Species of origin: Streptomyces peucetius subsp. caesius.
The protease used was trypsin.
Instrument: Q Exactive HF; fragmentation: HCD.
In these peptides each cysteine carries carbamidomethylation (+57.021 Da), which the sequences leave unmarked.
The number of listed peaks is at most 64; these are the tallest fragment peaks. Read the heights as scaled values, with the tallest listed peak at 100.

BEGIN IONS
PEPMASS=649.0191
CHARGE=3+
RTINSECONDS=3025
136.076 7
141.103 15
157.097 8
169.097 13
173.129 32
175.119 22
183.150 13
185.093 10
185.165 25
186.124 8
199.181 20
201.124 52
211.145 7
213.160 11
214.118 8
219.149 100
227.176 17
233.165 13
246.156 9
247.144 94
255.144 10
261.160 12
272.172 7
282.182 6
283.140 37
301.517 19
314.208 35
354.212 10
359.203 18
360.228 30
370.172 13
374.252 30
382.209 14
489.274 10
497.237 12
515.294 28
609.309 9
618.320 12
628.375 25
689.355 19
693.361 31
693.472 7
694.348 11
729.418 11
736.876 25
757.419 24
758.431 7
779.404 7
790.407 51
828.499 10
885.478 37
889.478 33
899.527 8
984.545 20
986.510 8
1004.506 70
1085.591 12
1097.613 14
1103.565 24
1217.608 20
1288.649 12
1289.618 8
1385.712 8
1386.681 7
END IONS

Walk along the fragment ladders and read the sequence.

Neutral mass 1944.035 Da (precursor m/z 649.0191, 3+).

y ladder (C-terminus first), start = water + proton (19.018):
y1 175.119: +156.101 = R
y2 246.156: +71.037 = A
y3 374.252: +128.096 = K
y4 489.274: +115.022 = D
y5 618.320: +129.046 = E
y6 689.355: +71.035 = A
y7 790.407: +101.052 = T
y8 889.478: +99.071 = V
y9 1004.506: +115.028 = D
y10 1103.565: +99.059 = V
y11 1217.608: +114.043 = N
y12 1288.649: +71.041 = A
y13 1385.712: +97.063 = P
The whole peptide (MH+) lies 559.33 above the last y ion, matching residues not identified by this step

b series, read from the N-terminus, starting from a proton (1.007):
b2 247.144: +246.137 = a gap (could be F + V, in either order)
b3 360.228: +113.084 = L/I

Joining the ladders at b 360.228 and y 1385.712: 200.11 = a gap (could be L/I + S, or T + V, in either order)

Putting the steps together: <gap 246.137>L<gap 200.11>PANVDVTAEDKAR. This is not a full sequence. Any L could be I.

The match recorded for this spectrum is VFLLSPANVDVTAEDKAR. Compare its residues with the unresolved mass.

246.137: VF, 246.137 by calculation
200.11: LS, 200.116 by calculation
The whole peptide comes to 1944.032 Da, against 1944.035 measured.

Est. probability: 0.99
Ion assignments: PA-28 internal 141.103, SP-28 internal 157.097, PA internal 169.097, y1 175.119, SP internal 185.093, NV-28 internal 186.124, LL-28 internal 199.181, NV internal 214.118, a2 219.149, LL internal 227.176, FL-28 internal 233.165, y2 246.156, b2 247.144, FL internal 261.160, PAN internal 283.140, b3 360.228, SPAN internal 370.172, y3 374.252, PANV internal 382.209, y4 489.274, PANVD internal 497.237, y11^2+ 609.309, y5 618.320, y6 689.355, y13^2+ 693.361, y14^2+ 736.876, y7 790.407, y8 889.478, y9 1004.506, y10 1103.565, y11 1217.608, y12 1288.649, y13 1385.712
Apparently also in the isolation window: SLLVQELGVSPR/2 at m/z 649.38, with b2 201.124, y2 272.172, b3 314.208, y3 359.203, y5 515.294, y6 628.375, y7 757.419, y8 885.478, y9 984.545